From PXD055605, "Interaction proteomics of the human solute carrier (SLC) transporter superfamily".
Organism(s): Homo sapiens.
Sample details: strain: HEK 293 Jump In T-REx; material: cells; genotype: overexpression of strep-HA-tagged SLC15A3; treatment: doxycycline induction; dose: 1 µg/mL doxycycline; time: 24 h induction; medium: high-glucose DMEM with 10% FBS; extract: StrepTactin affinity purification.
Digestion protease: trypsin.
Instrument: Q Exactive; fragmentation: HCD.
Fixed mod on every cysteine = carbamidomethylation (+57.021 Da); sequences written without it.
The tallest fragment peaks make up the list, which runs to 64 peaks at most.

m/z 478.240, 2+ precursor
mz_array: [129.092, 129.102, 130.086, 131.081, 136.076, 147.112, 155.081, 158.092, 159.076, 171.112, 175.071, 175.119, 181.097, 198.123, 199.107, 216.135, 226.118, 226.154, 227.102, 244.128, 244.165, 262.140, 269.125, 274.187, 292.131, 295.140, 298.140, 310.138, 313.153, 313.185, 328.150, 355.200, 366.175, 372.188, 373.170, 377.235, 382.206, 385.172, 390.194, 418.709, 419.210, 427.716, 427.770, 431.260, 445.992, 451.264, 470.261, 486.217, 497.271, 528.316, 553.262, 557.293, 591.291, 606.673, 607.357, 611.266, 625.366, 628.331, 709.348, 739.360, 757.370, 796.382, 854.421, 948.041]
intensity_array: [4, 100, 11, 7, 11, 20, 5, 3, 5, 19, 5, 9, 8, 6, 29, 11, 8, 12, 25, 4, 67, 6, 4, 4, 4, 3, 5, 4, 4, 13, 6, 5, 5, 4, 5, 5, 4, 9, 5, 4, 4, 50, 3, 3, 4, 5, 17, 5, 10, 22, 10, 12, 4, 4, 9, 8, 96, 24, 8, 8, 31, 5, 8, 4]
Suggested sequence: TPEASPEPK
Reliability: confident
Close rivals: none found
Molecular formula: C41H66N10O16
Bonds covered: 7 of 8
Protein's organism: Homo sapiens
Measured neutral mass: 954.465 Da
Order not fixed by the main ion series: P6-E7
Peak labels: 129.102 y1-H2O, 130.086 y1-NH3, 131.081 internal-AS-CO, 147.112 y1, 159.076 internal-AS, 171.112 a2, 181.097 b2-H2O, 199.107 b2, 226.154 y2-H2O, 227.102 internal-PE, 244.165 y2, 298.140 internal-PEA, 310.138 b3-H2O, 328.150 b3, 355.200 y3-H2O, 385.172 internal-PEAS, 418.709 y8-H2O^2, 427.716 y8^2, 470.261 y4, 486.217 b5, 557.293 y5, 611.266 internal-PEASPE, 628.331 y6, 739.360 y7-H2O, 757.370 y7, 854.421 y8